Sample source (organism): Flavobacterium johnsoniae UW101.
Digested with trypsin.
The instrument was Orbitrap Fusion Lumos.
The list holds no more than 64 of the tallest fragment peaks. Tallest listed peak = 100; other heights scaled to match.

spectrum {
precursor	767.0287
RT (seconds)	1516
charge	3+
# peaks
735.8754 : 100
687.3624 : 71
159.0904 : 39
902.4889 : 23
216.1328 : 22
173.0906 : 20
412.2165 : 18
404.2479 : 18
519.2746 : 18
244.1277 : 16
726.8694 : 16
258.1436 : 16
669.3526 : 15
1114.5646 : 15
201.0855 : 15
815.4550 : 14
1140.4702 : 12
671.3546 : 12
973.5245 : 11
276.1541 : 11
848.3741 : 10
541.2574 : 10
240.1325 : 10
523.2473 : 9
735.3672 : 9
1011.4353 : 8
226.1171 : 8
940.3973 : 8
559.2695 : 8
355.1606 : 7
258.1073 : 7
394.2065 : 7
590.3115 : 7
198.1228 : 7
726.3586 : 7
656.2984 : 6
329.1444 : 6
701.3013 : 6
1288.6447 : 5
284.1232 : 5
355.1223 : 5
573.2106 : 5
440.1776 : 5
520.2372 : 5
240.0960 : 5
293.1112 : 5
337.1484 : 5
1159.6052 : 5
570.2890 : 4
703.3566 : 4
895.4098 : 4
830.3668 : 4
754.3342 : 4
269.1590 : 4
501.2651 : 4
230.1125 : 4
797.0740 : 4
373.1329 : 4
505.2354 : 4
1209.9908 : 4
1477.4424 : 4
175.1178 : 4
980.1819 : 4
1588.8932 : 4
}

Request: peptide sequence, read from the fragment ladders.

The precursor ion (m/z 767.0287, charge 3+) has a neutral mass of 2298.064 Da.

Starting from water plus a proton (19.018), the y series reads from the C-terminus:
y2 276.1541: +257.1363 = possibly A + W, or E + K, or R + T (order not shown)
y3 404.2479: +128.0938 = K
y4 519.2746: +115.0267 = perhaps D
y5 590.3115: +71.0369 = A
y6 687.3624: +97.0509 = P
y7 815.4550: +128.0926 = K
y8 902.4889: +87.0339 = S
y9 973.5245: +71.0356 = A
y10 1159.6052: +186.0807 = W
y11 1288.6447: +129.0395 = E
What is left from the last y ion to MH+: 1010.43 = a stretch of undetermined residues

The b series is read from the N-terminus and starts from a proton (1.007):
b2 201.0855: +200.0782 = possibly A + E (order not shown)
b3 329.1444: +128.0589 = Q
b5 573.2106: +244.0662 = possibly D + E (order not shown)
b6 701.3013: +128.0907 = K
b7 848.3741: +147.0728 = F
b8 1011.4353: +163.0612 = Y
b9 1140.4702: +129.0349 = E

What the steps support is [200.0782 Da]Q[244.0662 Da]KFYEWASKPA[115.0267 Da]K[257.1363 Da]; they leave the rest open.

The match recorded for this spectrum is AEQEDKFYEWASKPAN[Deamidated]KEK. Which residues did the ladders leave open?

200.0782 = AE (calculated 200.080)
244.0662 = ED (calculated 244.070)
115.0267 = N[Deamidated] (calculated 115.027)
257.1363 = EK (calculated 257.138)
Calculated mass 2298.080 Da; observed 2298.064 Da.

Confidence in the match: near certain
Identified fragments: 159.0904 is imm(W) | 173.0906 is a2 | 198.1228 is int SK-H2O | 201.0855 is b2 | 216.1328 is int SK | 230.1125 is int EQ-CO | 240.0960 is int EQ-H2O | 244.1277 is int DK | 258.1073 is int EQ | 258.1436 is y2-H2O | 276.1541 is y2 | 284.1232 is int PAN[Deamidated] | 293.1112 is int YE | 329.1444 is b3 | 355.1223 is int QED-H2O | 373.1329 is int QED | 404.2479 is y3 | 412.2165 is int KPAN[Deamidated] | 440.1776 is b4-H2O | 501.2651 is y4-H2O | 519.2746 is y4 | 520.2372 is int EDKF | 541.2574 is int PAN[Deamidated]KE | 573.2106 is b5 | 590.3115 is y5 | 669.3526 is y6-H2O | 687.3624 is y6 | 701.3013 is b6 | 726.3586 is y12²⁺ | 815.4550 is y7 | 830.3668 is b7-H2O | 848.3741 is b7 | 902.4889 is y8 | 973.5245 is y9 | 1011.4353 is b8 | 1140.4702 is b9 | 1159.6052 is y10 | 1288.6447 is y11